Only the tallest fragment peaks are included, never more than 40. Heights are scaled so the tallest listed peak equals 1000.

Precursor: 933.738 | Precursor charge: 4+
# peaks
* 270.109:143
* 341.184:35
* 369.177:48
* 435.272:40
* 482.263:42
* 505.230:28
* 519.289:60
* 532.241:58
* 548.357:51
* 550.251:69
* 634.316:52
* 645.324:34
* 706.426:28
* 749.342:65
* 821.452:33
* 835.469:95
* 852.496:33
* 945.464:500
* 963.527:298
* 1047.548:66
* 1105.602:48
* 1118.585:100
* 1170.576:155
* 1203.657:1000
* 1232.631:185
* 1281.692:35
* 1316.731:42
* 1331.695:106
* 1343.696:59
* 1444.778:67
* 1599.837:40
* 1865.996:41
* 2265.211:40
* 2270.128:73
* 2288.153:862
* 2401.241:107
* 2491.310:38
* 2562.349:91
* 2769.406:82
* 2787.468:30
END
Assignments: 519.289: y_5, 634.316: y_6 +D, 749.342: y_7 +D, 945.464: y_9 +PV, 1170.576: y_11 +PQ, 2288.153: y_21, 2401.241: y_22 +L, 2769.406: y_26, 435.272: b_4, 548.357: b_5 +L, 706.426: b_7 +SA, 835.469: b_8 +E, 963.527: b_9 +Q, 482.263: b_9^2+, 1232.631: b_12 +PGD, 1331.695: b_13 +V, 1444.778: b_14 +L, 2265.211: b_21, 2491.310: b_23 +PE, 2562.349: b_24 +A, 1281.692: b_24^2+, 2787.468: b_26 +PQ, 2270.128: y_21-H2O, 270.109: internal PGD, 369.177: internal PGDV
Plausible peptides:
1. IALHLSAEQPGDVLPLVRPEEPEAPQPVDDSLSGR, probability 90%
Calculated mass: 3730.9166 Da
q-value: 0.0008
Species: Streptomyces rimosus
Neutral mass: 3730.923 Da

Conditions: This sample is of Streptomyces rimosus subsp. rimosus origin. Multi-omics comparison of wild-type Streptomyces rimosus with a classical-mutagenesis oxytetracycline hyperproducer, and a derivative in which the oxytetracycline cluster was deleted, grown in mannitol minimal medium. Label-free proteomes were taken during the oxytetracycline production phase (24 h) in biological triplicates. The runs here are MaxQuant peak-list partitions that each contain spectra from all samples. The sample: material: cells. The proteins underwent trypsin digestion. Spectra from Q Exactive HF. Fragments with a clear isotope pattern were recalculated as singly charged ions.